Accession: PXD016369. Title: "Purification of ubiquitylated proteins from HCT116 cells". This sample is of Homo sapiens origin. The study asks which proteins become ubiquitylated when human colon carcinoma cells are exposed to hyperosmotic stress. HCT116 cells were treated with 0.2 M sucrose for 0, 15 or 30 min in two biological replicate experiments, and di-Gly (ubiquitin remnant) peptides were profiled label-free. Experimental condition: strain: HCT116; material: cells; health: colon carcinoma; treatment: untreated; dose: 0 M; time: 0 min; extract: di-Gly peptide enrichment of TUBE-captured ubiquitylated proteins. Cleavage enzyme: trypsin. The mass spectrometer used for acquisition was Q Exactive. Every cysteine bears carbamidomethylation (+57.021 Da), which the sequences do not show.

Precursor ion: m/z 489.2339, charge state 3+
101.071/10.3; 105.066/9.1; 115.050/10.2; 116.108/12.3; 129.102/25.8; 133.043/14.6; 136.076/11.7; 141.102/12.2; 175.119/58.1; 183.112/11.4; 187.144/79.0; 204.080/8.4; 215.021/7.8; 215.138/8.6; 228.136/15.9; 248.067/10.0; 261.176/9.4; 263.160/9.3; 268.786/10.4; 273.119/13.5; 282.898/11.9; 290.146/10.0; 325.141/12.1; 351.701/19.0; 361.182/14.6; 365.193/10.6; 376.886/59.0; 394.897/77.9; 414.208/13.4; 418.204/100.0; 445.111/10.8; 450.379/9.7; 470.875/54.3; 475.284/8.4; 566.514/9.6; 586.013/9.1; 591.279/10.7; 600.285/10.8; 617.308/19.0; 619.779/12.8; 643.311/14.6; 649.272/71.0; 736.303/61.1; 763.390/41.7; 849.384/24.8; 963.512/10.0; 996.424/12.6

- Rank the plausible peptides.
  1. INK[GG]M[Oxidation]LSCAGADR [99%]

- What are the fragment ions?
  133.043	imm C(cam)
175.119	y1
228.136	b2
273.119	y2-NH3
290.146	y2
325.141	y6++
361.182	y3
418.204	y4
600.285	b4-NH3
617.308	b4
619.779	y10++
649.272	y6
736.303	y7
849.384	y8
996.424	y9

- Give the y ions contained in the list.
  y1, y2, y3, y4, y6, y7, y8, y9 and y10.